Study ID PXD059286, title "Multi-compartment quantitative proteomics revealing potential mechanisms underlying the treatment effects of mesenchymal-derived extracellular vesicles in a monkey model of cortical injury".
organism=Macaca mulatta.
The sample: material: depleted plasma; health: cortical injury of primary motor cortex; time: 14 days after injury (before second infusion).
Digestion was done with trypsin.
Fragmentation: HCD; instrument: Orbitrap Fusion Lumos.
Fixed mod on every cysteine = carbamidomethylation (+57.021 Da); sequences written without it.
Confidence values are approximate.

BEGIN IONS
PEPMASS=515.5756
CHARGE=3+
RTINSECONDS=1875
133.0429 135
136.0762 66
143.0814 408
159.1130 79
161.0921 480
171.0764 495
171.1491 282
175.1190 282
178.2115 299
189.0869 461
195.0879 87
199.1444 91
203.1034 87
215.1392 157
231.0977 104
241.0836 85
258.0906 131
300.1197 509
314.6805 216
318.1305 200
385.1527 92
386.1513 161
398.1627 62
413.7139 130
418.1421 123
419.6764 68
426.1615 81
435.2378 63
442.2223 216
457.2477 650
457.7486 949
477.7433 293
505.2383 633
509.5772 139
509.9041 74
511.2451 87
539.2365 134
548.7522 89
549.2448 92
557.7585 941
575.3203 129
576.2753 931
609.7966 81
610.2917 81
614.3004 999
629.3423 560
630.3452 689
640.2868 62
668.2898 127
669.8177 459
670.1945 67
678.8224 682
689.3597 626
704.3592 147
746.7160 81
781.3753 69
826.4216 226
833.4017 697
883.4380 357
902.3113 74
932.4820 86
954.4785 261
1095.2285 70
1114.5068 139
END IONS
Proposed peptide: STELCAGHLAGGTDR (0.99)
Chemical formula: C61H101N21O24S
Intensity explained: 58%
Backbone bonds with an ion: 10 of 14
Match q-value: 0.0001
From protein: Apolipoprotein(a) (LPA, P14417)
Protein's organism: Macaca mulatta
Residues whose order the peaks leave open: S1-T2, G11-D14
What each peak is: {"133.0429": "imm. C(cam)", "161.0921": "a2", "171.0764": "b2-H2O", "175.1190": "y1", "189.0869": "b2", "195.0879": "int(GH)", "203.1034": "int(TE-CO)", "231.0977": "int(TE)", "300.1197": "b3-H2O", "318.1305": "b3", "413.7139": "y8++", "419.6764": "b8-H2O++", "442.2223": "y9++", "477.7433": "y10++", "505.2383": "y5", "509.5772": "precursor-H2O+++", "509.9041": "precursor-NH3+++", "548.7522": "y11-H2O++", "549.2448": "y11-NH3++", "557.7585": "y11++", "576.2753": "y6", "614.3004": "y12++", "669.8177": "y13-H2O++", "678.8224": "y13++", "689.3597": "y7", "826.4216": "y8", "883.4380": "y9", "954.4785": "y10", "1114.5068": "y11"}